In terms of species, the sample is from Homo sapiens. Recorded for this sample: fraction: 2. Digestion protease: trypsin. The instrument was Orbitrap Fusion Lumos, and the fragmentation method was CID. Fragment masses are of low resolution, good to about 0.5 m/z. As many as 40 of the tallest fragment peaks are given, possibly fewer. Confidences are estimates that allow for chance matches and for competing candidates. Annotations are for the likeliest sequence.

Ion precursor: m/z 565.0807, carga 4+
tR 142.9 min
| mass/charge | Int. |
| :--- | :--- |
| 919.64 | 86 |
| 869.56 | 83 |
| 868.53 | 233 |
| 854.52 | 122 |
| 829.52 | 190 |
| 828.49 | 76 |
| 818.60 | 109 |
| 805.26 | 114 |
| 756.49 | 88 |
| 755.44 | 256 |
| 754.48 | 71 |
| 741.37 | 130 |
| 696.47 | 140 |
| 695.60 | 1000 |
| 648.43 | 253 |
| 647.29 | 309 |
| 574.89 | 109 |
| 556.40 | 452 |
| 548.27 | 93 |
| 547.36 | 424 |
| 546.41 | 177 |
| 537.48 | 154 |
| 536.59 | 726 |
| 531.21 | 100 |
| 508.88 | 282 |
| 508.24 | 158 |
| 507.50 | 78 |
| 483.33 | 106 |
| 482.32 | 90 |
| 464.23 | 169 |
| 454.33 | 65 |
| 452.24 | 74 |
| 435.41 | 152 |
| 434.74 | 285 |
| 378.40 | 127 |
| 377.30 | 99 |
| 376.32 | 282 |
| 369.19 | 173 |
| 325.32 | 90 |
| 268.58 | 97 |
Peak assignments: [(376.32, "y_1"), (536.59, "y_2"), (325.32, "y_3²⁺"), (647.29, "y_10²⁺"), (695.60, "y_11²⁺"), (755.44, "b_5"), (868.53, "b_6"), (741.37, "b_12²⁺"), (805.26, "b_14²⁺"), (377.30, "y_1 iso1"), (537.48, "y_2 iso1"), (756.49, "b_5 iso1"), (869.56, "b_6 iso1")]
Potential peptides:
1. (+229.16)-DLPTVLPPGFTIGAIC(+57.02)K(+229.16) [high, 90%]
PTMs: a TMT 6/10/11-plex tag on the N-terminus, carbamidomethylation on C16 and a TMT 6/10/11-plex tag on K17; Elemental formula: C99[13C]8H175N21[15N]2O27S; Calculated mass: 2256.2958 Da; Matched intensity: 46%; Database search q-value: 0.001; Source protein: Porphobilinogen deaminase (HMBS, P08397); Location: 99-115; Taxon: Homo sapiens; Measured neutral mass: 2256.294 Da; Order not shown by the fragments: D1-V5, P8-I12, G13-A14